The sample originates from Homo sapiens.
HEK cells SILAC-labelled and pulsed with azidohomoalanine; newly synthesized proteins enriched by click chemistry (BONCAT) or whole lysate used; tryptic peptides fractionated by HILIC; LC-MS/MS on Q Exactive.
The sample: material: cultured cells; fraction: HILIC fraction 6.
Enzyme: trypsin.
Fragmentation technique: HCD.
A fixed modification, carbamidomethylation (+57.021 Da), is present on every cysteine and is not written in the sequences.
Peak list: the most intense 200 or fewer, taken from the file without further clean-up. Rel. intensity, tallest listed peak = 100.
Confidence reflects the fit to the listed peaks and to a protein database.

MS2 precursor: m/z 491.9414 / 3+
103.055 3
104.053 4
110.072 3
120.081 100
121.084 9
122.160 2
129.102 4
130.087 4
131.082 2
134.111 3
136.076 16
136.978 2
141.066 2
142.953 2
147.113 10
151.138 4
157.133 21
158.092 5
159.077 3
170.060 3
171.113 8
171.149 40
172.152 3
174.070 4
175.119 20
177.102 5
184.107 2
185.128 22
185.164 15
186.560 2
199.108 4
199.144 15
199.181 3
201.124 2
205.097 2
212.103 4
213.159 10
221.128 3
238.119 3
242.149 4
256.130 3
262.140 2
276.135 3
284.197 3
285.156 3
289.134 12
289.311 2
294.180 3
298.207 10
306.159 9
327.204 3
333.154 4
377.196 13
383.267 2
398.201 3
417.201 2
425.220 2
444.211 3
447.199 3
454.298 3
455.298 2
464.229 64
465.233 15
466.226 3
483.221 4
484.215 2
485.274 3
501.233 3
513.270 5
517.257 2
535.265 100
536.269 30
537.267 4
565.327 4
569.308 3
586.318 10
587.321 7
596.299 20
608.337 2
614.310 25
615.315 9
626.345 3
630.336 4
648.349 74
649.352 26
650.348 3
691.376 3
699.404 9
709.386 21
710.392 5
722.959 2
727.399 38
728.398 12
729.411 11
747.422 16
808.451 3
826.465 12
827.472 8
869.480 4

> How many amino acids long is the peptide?
Peptide length = 15 residues.

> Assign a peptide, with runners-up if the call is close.
TPSASGLLVLASAMR - near certain

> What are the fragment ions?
{"535.265": "y5+", "648.349": "y6+", "464.229": "y4+", "727.399": "b8+", "536.269": "y5+ M+1", "649.352": "y6+ M+1", "614.310": "b7+", "185.128": "internal LA", "709.386": "b8-H2O+", "157.133": "internal LA-CO", "596.299": "b7-H2O+", "175.119": "y1+", "747.422": "y7+", "185.164": "internal LV-CO", "465.233": "y4+ M+1", "377.196": "y3+", "728.398": "b8+ M+1", "826.465": "b9+", "289.134": "y2-NH3+", "729.411": "y7-H2O+", "586.318": "a7+", "213.159": "internal LV", "615.315": "b7+ M+1", "306.159": "y2+", "699.404": "a8+", "171.113": "a2+", "827.472": "b9+ M+1", "587.321": "a7+ M+1", "513.270": "internal PSASGL", "158.092": "y1-NH3+", "710.392": "b8-H2O+ M+1", "630.336": "y6-H2O+", "104.053": "Imm-M", "199.108": "b2+", "483.221": "b6-H2O+", "808.451": "b9-H2O+", "159.077": "internal SA", "447.199": "y4-NH3+", "501.233": "b6+", "284.197": "internal GLL", "444.211": "b5+", "256.130": "internal PSA", "238.119": "internal PSA-H2O", "517.257": "y5-H2O+", "131.082": "internal SA-CO", "383.267": "internal GLLV", "141.066": "internal SA-H2O"}

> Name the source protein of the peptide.
Dynein axonemal assembly factor 5 (DNAAF5, Q86Y56), residues 447 to 461.